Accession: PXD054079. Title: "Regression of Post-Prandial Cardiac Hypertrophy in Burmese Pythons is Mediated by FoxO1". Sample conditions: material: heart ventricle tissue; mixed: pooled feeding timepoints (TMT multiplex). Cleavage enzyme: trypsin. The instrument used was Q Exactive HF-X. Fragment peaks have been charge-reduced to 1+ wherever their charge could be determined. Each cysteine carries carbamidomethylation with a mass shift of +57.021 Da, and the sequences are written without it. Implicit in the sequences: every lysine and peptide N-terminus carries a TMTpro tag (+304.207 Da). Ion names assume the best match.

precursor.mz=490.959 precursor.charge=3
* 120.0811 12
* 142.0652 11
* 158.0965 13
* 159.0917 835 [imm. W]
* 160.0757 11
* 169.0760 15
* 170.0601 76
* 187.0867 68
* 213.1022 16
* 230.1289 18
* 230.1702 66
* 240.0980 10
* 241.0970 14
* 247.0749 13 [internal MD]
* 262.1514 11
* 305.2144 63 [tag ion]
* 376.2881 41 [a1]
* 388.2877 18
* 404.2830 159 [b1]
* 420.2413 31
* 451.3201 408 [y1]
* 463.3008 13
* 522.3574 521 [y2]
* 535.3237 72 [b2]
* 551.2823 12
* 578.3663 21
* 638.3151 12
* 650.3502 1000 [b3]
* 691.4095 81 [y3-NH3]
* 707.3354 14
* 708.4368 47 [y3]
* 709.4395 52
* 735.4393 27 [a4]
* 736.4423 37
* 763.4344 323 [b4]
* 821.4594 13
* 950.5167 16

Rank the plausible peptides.
VMDIWAK
Posterior probability: 99%